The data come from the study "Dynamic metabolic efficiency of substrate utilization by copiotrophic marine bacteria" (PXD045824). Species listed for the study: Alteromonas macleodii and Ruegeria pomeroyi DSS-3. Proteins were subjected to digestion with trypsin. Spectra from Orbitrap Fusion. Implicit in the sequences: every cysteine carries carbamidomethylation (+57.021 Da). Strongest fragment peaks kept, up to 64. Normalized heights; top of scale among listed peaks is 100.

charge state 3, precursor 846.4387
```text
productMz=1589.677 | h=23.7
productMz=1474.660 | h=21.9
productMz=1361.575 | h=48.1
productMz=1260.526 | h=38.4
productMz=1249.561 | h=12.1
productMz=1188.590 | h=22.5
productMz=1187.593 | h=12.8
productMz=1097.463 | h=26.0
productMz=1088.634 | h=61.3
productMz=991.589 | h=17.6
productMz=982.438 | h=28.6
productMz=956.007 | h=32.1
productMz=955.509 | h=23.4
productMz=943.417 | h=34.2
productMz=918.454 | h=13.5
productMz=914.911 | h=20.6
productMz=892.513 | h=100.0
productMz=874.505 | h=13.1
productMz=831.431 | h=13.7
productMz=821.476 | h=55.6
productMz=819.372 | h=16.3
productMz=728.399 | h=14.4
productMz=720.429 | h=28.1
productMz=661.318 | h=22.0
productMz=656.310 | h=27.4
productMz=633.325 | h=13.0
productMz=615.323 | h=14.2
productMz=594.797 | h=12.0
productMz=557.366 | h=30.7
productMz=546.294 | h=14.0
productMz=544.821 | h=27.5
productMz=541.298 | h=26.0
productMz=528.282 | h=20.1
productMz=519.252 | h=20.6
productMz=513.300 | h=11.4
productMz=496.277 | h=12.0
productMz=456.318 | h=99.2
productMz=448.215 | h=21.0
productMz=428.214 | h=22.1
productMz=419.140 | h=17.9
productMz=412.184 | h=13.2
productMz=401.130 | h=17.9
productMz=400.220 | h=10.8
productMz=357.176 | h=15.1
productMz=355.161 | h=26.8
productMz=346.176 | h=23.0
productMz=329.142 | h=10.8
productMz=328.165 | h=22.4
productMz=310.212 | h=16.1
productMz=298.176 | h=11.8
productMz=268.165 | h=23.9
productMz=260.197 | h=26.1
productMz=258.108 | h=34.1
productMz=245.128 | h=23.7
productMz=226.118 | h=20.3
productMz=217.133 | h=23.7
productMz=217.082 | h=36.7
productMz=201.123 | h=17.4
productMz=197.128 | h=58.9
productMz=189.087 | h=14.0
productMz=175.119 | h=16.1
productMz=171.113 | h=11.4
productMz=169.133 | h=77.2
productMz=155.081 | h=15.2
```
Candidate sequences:
1. LSPFTTVN[+0.9840]GISESDPVATYTPVIK	95%
Mods: deamidation on N8
Bond coverage: 12 of 23
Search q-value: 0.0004
Observed mass: 2536.294 Da
Peak identities:
```text
productMz=1589.677 | h=23.7 | annotation=unassigned
productMz=1474.660 | h=21.9 | annotation=unassigned
productMz=1361.575 | h=48.1 | annotation=unassigned
productMz=1260.526 | h=38.4 | annotation=unassigned
productMz=1249.561 | h=12.1 | annotation=unassigned
productMz=1188.590 | h=22.5 | annotation=unassigned
productMz=1187.593 | h=12.8 | annotation=unassigned
productMz=1097.463 | h=26.0 | annotation=unassigned
productMz=1088.634 | h=61.3 | annotation=y10
productMz=991.589 | h=17.6 | annotation=y9
productMz=982.438 | h=28.6 | annotation=unassigned
productMz=956.007 | h=32.1 | annotation=unassigned
productMz=955.509 | h=23.4 | annotation=unassigned
productMz=943.417 | h=34.2 | annotation=unassigned
productMz=918.454 | h=13.5 | annotation=b9
productMz=914.911 | h=20.6 | annotation=unassigned
productMz=892.513 | h=100.0 | annotation=y8
productMz=874.505 | h=13.1 | annotation=y8-H2O
productMz=831.431 | h=13.7 | annotation=unassigned
productMz=821.476 | h=55.6 | annotation=y7
productMz=819.372 | h=16.3 | annotation=unassigned
productMz=728.399 | h=14.4 | annotation=b7-H2O
productMz=720.429 | h=28.1 | annotation=y6
productMz=661.318 | h=22.0 | annotation=int PFTTVN[+0.9840]
productMz=656.310 | h=27.4 | annotation=unassigned
productMz=633.325 | h=13.0 | annotation=int PVATYT
productMz=615.323 | h=14.2 | annotation=unassigned
productMz=594.797 | h=12.0 | annotation=unassigned
productMz=557.366 | h=30.7 | annotation=y5
productMz=546.294 | h=14.0 | annotation=b5
productMz=544.821 | h=27.5 | annotation=y10++
productMz=541.298 | h=26.0 | annotation=unassigned
productMz=528.282 | h=20.1 | annotation=b5-H2O
productMz=519.252 | h=20.6 | annotation=unassigned
productMz=513.300 | h=11.4 | annotation=unassigned
productMz=496.277 | h=12.0 | annotation=unassigned
productMz=456.318 | h=99.2 | annotation=y4
productMz=448.215 | h=21.0 | annotation=unassigned
productMz=428.214 | h=22.1 | annotation=unassigned
productMz=419.140 | h=17.9 | annotation=int SESD
productMz=412.184 | h=13.2 | annotation=unassigned
productMz=401.130 | h=17.9 | annotation=unassigned
productMz=400.220 | h=10.8 | annotation=unassigned
productMz=357.176 | h=15.1 | annotation=unassigned
productMz=355.161 | h=26.8 | annotation=unassigned
productMz=346.176 | h=23.0 | annotation=int PFT
productMz=329.142 | h=10.8 | annotation=unassigned
productMz=328.165 | h=22.4 | annotation=int PFT-H2O
productMz=310.212 | h=16.1 | annotation=int PVI
productMz=298.176 | h=11.8 | annotation=b3
productMz=268.165 | h=23.9 | annotation=int PVA
productMz=260.197 | h=26.1 | annotation=y2
productMz=258.108 | h=34.1 | annotation=unassigned
productMz=245.128 | h=23.7 | annotation=unassigned
productMz=226.118 | h=20.3 | annotation=unassigned
productMz=217.133 | h=23.7 | annotation=unassigned
productMz=217.082 | h=36.7 | annotation=unassigned
productMz=201.123 | h=17.4 | annotation=b2
productMz=197.128 | h=58.9 | annotation=unassigned
productMz=189.087 | h=14.0 | annotation=unassigned
productMz=175.119 | h=16.1 | annotation=unassigned
productMz=171.113 | h=11.4 | annotation=unassigned
productMz=169.133 | h=77.2 | annotation=unassigned
productMz=155.081 | h=15.2 | annotation=unassigned
```